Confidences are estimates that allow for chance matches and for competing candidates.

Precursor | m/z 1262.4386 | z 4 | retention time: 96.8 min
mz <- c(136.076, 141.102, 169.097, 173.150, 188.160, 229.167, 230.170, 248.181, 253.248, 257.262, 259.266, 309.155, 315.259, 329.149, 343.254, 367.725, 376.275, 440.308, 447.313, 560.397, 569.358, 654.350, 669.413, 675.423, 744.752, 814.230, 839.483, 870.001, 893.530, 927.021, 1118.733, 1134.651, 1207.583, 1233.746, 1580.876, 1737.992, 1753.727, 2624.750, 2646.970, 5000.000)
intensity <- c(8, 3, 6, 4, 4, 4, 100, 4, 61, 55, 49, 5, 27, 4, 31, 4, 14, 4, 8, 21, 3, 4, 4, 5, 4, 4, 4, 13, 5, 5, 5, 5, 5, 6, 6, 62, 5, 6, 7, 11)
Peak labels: 136.076 = imm(Y) | 230.170 = intact tag | 315.259 = a1 | 343.254 = b1 | 376.275 = y1 | 440.308 = b2 | 447.313 = y2 | 560.397 = y3 | 569.358 = int GPGK[TMT6plex] | 669.413 = b5 | 675.423 = y4 | 839.483 = b7-H2O | 893.530 = y6 | 1737.992 = y12
Top candidate: [TMT6plex]-LPAGTTSYLVNQDDEEDLRLVDLVIPVNGPGK[TMT6plex]FEAFDLAK[TMT6plex]
Match probability: 0.60
Neutral mass: 5045.725 Da

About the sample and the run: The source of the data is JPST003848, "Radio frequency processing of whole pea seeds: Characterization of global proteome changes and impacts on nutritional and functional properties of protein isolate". Organism: Lathyrus oleraceus subsp. oleraceus. Proteolysis: trypsin. Tandem mass spectra were obtained on Q Exactive.